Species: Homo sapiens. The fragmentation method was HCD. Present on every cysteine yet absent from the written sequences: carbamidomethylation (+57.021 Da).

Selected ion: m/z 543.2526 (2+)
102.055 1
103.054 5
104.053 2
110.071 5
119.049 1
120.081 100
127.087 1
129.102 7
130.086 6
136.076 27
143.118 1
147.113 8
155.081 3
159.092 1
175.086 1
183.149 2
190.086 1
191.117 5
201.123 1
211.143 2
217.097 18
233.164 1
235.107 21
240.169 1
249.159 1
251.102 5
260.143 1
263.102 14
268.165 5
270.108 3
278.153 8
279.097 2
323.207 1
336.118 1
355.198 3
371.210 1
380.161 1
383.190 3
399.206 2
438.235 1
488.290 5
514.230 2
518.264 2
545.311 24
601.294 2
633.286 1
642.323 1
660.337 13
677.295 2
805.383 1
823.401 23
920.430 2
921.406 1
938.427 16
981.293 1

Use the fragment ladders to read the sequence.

Since the precursor at m/z 543.2526 has charge 2+, its neutral mass is 1084.491 Da.

y-ion ladder, read starting at the C-terminus, from H2O plus a proton (19.018):
y1 147.113: +128.095 = K
y2 278.153: +131.040 = M
y4 488.290: +210.137 = possibly L/I + P
y5 545.311: +57.021 = G
y6 660.337: +115.026 = D
y7 823.401: +163.064 = Y
y8 938.427: +115.026 = D
Interval from the last y ion to the full peptide (MH+): 147.07 = F

Partial sequence: FDYDG<210.137>MK.

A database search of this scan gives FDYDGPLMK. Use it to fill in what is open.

210.137: PL, 210.137 by calculation
The whole peptide comes to 1084.490 Da, against 1084.491 measured.

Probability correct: 0.99
What each peak is: imm. M (104.053), imm. F (120.081), GP-CO internal (127.087), y1-H2O (129.102), y1-NH3 (130.086), imm. Y (136.076), y1 (147.113), GP internal (155.081), PL-CO internal (183.149), PL internal (211.143), a2 (235.107), DY-CO internal (251.102), y2-H2O (260.143), b2 (263.102), GPL internal (268.165), DGP internal (270.108), y2 (278.153), DY internal (279.097), YDG internal (336.118), DGPL internal (383.190), GPLM internal (399.206), y4 (488.290), y5 (545.311), y6-H2O (642.323), y6 (660.337), y7-H2O (805.383), y7 (823.401), y8-NH3 (921.406), y8 (938.427)